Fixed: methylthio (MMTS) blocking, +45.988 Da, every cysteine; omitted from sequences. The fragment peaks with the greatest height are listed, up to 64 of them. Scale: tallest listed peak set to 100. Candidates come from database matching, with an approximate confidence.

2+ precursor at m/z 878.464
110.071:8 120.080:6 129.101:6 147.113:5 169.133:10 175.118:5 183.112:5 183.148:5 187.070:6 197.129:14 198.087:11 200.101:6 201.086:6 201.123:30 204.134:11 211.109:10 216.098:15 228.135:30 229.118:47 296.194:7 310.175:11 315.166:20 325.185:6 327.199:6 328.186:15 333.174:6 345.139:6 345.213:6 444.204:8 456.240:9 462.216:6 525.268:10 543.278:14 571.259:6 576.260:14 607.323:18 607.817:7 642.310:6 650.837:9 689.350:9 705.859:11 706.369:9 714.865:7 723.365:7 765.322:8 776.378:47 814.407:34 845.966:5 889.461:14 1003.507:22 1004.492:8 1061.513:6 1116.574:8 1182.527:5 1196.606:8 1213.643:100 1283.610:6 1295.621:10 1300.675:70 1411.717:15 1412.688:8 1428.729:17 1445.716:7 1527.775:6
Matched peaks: y1 (147.113); y2 (204.134); y3 (333.174); y4 (462.216); y5 (576.260); y6 (689.350); y7 (776.378); y8 (889.461); y9 (1003.507); y10 (1116.574); y11 (1213.643); y11++ (607.323); y12 (1300.675); y12++ (650.837); y13 (1428.729); y13++ (714.865); y14 (1527.775); b2 (229.118); b3 (328.186); b4 (456.240); b5 (543.278); y1-H2O (129.101); y3-H2O (315.166); y4-H2O (444.204); y11-NH3 (1196.606); y13-NH3 (1411.717); y13-H2O++ (705.859); y13-NH3++ (706.369); b2-H2O (211.109); b3-H2O (310.175); b5-H2O (525.268); a2 (201.123); internal EG (187.070); internal QS-H2O (198.087); internal QS (216.098); internal VQ (228.135); internal PLN (325.185); internal VVQ (327.199)
Putative peptide: EVVQSPLNISLNEEGK (near certain, 99%)
PTMs: none | Intensity explained: 76% | Cleavages seen: 14 of 15 | Taxon: Rattus norvegicus | Measured neutral mass: 1754.913 Da | Stretches of unproven order: E1-V2

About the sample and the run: Organism of origin: Rattus norvegicus. Conditions of this sample: strain: BXH6 recombinant inbred; material: liver; genotype: Tuft1 nonsense mutant. Digestion was done with trypsin. The spectra come from Orbitrap Exploris 480, and fragmentation was by HCD.